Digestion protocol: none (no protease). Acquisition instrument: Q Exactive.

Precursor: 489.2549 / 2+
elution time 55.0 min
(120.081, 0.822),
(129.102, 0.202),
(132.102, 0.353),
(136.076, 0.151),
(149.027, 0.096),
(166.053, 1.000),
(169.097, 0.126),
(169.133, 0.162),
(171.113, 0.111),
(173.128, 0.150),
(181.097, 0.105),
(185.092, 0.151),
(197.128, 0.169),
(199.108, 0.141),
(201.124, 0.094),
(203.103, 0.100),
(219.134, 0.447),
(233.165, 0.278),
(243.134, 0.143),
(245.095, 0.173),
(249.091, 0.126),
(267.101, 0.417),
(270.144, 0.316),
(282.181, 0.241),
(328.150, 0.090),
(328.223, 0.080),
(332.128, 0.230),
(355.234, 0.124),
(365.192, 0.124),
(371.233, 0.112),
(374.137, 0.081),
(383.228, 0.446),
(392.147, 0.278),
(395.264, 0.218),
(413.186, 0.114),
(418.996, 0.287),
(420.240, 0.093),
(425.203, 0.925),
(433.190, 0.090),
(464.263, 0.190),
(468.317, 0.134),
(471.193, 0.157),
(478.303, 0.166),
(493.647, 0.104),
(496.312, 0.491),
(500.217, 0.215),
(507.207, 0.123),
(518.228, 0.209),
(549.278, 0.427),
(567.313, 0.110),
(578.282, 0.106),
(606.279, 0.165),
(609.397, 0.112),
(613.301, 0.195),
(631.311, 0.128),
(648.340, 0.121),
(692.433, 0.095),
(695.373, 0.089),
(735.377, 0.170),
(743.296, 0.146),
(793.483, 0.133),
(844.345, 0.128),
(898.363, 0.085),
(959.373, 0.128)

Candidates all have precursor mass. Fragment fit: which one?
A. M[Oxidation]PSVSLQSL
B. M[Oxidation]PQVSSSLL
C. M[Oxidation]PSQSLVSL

Candidate A. Matching b and y ions: 6 for A, 2 for B and 4 for C.

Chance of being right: 99%
Assignments:
- 132.102: y1
- 219.134: y2
- 245.095: b2
- 332.128: b3
- 518.228: b5
- 631.311: b6
- 201.124: y2-H2O
- 181.097: b2-CH4SO
- 413.186: b4-H2O
- 500.217: b5-H2O
- 567.313: b6-CH4SO
- 613.301: b6-H2O
- 695.373: b7-CH4SO
Probably co-isolated: TPAIIITTM[Oxidation] (2+), giving y1 166.053, b2 199.108, y2 267.101, b3 270.144, b4 383.228, b5 496.312, b6 609.397